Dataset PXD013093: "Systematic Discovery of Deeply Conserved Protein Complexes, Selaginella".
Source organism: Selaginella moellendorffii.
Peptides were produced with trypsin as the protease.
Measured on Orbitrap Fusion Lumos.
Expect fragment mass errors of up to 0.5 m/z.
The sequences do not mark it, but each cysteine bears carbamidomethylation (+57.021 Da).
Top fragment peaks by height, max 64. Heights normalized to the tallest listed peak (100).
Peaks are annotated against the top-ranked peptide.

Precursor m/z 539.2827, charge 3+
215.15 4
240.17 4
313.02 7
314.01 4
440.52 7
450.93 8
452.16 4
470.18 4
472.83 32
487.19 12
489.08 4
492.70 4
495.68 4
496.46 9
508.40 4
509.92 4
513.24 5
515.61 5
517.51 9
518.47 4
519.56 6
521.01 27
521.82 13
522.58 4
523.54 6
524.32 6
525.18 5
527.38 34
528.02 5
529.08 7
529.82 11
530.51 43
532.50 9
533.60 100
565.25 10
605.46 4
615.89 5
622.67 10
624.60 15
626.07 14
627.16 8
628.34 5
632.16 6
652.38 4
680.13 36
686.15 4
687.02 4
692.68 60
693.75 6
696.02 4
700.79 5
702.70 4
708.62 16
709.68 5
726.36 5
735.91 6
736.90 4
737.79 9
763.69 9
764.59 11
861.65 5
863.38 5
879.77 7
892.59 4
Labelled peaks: precursor-H2O+++ at 533.60, y12++ at 680.13, y6 at 624.60, y10++ at 565.25, y11++ at 622.67, y7 at 737.79, b7++ at 440.52, y9++ at 515.61, b12++ at 686.15
Possible sequences:
1) EKDDVEYLHLAGVK, 99%
Chemical formula: C72H114N18O24
Precursor mass error: +0.6 ppm
Matched intensity: 28%
Cleavages seen: 7 of 13
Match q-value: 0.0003
Residues whose order the peaks leave open: E1-K2, E6-Y7, H9-G12, V13-K14